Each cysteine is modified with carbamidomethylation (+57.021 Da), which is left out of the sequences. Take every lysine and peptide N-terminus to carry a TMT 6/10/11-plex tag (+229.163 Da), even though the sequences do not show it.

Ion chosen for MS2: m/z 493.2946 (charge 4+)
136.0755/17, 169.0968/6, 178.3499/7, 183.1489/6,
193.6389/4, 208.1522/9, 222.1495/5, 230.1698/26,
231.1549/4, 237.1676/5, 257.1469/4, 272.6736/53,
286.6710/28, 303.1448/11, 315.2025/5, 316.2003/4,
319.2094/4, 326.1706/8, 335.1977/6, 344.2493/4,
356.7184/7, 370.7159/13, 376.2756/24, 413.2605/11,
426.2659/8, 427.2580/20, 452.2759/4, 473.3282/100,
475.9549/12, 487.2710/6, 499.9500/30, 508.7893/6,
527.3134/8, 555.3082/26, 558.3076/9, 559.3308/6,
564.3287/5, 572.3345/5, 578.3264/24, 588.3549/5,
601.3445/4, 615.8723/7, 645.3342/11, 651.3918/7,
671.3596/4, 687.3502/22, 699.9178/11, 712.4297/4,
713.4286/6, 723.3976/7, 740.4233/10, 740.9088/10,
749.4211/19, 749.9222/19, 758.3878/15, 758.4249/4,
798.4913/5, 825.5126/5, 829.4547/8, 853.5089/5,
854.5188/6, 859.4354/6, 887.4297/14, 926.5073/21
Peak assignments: 376.2756 [y1+ +K] | 473.3282 [y2+ +P] | 237.1676 [y2++] | 588.3549 [y3+ +D] | 798.4913 [y5+ +PL] | 559.3308 [y7++ +YR] | 615.8723 [y8++ +I] | 651.3918 [y9++ +A] | 699.9178 [y10++ +P] | 193.6389 [b1++ +R] | 222.1495 [b2++ +G] | 572.3345 [b3+ +E] | 286.6710 [b3++] | 335.1977 [b4++ +P] | 740.4233 [b5+ +A] | 370.7159 [b5++] | 853.5089 [b6+ +I] | 427.2580 [b6++] | 508.7893 [b7++ +Y] | 749.4211 [b11++] | 499.9500 [b11+++] | 426.2659 [b2-NH3+] | 555.3082 [b3-NH3+] | 723.3976 [b5-NH3+] | 578.3264 [b8-NH3++] | 740.9088 [b11-NH3++] | 712.4297 [a5+] | 825.5126 [a6+] | 169.0968 [internal PA] | 326.1706 [internal PLD] | 601.3445 [internal PAIYR] | 136.0755 [imm. Y] | 230.1698 [cleaved tag] | 749.9222 [b11++ M+1]
Hits: {"RGEPAIYRPLDPK": "confident"}
PTMs: only the fixed ones
Calculated monoisotopic mass: 1969.1515 Da
Explained intensity: 63%
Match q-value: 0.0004
Residues the ladder does not order: P9-L10

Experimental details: The study covers Homo sapiens and Mus musculus. Sample conditions: material: patient-derived xenograft tumor; clinical group: ER-positive breast cancer; fraction: 05. The proteins were cleaved with trypsin. Instrument: LTQ Orbitrap; fragmentation: HCD.